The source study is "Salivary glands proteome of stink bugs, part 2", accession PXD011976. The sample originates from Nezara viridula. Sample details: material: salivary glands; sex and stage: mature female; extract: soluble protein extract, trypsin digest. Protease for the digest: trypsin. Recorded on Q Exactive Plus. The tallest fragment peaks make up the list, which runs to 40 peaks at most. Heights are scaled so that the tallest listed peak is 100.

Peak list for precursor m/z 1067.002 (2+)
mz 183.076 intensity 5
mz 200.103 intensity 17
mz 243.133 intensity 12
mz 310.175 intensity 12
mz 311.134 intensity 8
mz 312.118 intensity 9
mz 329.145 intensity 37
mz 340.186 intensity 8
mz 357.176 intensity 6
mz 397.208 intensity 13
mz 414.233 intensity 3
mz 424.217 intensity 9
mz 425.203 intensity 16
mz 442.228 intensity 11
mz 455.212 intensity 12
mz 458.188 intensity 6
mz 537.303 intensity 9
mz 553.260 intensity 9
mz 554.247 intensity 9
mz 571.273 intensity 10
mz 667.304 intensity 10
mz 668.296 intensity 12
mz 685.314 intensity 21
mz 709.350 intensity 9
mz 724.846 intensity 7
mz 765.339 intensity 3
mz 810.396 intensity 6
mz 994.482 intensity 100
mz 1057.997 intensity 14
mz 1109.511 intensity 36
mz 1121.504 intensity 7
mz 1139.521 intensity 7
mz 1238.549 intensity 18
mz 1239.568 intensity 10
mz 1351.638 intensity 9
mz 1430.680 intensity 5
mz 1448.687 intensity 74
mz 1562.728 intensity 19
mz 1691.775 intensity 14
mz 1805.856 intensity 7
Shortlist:
  QAEIENPLEDPSTGDQVYK (almost certain)
Modified residues: none | Elemental formula: C91H141N23O36 | Calculated monoisotopic mass: 2131.9910 Da | Share of listed intensity explained: 93% | Backbone bonds with an ion: 13 of 18 | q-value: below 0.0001 | Protein: V-type proton ATPase subunit a (NEZAVI_LOCUS14009, A0A9P0MXE6) | Position in protein: 210-228 | Protein's organism: Nezara viridula | Observed mass: 2131.989 Da | Stretches of unproven order: Q1-A2, P11-S12, G14-D15, Q16-V17, Y18-K19
Fragment matches: b_2-NH3 183.076, b_2 200.103, int EI 243.133, y_2 310.175, b_3-H2O 311.134, b_3-NH3 312.118, b_3 329.145, int PLE 340.186, int IEN 357.176, a_4 414.233, b_4-H2O 424.217, b_4-NH3 425.203, b_4 442.228, int PLED 455.212, int PSTGD 458.188, y_4 537.303, b_5-H2O 553.260, b_5-NH3 554.247, b_5 571.273, b_6-H2O 667.304, b_6 685.314, y_6 709.350, y_13++ 724.846, b_7-NH3 765.339, y_7 810.396, y_9 994.482, parent-H2O++ 1057.997, y_10 1109.511, b_10-H2O 1121.504, b_10 1139.521, y_11 1238.549, y_12 1351.638, y_13-H2O 1430.680, y_13 1448.687, y_14 1562.728, y_15 1691.775